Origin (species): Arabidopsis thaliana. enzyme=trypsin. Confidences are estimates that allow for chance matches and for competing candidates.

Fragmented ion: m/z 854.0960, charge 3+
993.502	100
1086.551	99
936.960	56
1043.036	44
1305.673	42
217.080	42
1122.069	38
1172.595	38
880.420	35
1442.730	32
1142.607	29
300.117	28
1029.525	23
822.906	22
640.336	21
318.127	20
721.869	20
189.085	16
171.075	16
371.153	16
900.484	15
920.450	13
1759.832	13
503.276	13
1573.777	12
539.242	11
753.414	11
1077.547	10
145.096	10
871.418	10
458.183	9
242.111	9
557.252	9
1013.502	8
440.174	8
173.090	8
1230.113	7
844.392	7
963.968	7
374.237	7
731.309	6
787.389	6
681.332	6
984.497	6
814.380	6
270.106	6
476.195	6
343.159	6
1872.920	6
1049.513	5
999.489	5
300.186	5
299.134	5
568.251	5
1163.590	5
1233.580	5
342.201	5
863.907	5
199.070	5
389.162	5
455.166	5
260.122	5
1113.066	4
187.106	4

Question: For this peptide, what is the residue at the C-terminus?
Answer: The residue is lysine (K).

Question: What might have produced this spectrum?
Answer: TDTASVLLDAMHYIEFLHEQVK - 0.99

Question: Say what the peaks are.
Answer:
- y16^2, 993.502
- y18^2, 1086.551
- y15^2, 936.960
- y17^2, 1043.036
- y10, 1305.673
- b2, 217.080
- y19^2, 1122.069
- y20^2, 1172.595
- y14^2, 880.420
- y11, 1442.730
- y9, 1142.607
- b3-H2O, 300.117
- y8, 1029.525
- y13^2, 822.906
- y5, 640.336
- b3, 318.127
- y11^2, 721.869
- a2, 189.085
- b4-H2O, 371.153
- y7, 900.484
- y14, 1759.832
- y4, 503.276
- y12, 1573.777
- y6, 753.414
- y18-H2O^2, 1077.547
- int TA-CO, 145.096
- y14-H2O^2, 871.418
- b5-H2O, 458.183
- int TAS-H2O, 242.111
- b6-H2O, 557.252
- int TA, 173.090
- y21^2, 1230.113
- y3, 374.237
- y12^2, 787.389
- y16-H2O^2, 984.497
- b5, 476.195
- y15, 1872.920
- y20-H2O^2, 1163.590
- int LLD, 342.201
- b2-H2O, 199.070
- b4, 389.162
- int DAMH, 455.166
- int TAS, 260.122
- y19-H2O^2, 1113.066
- int SV, 187.106

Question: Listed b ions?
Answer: b2, b3, b4 and b5.

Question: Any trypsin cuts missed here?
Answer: None present.

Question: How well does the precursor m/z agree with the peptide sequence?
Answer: We calculate m/z 854.0966, so the error is -0.7 ppm.

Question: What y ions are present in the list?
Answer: y3, y4, y5, y6, y7, y8, y9, y10, y11, y12, y13, y14, y15, y16, y17, y18, y19, y20 and y21.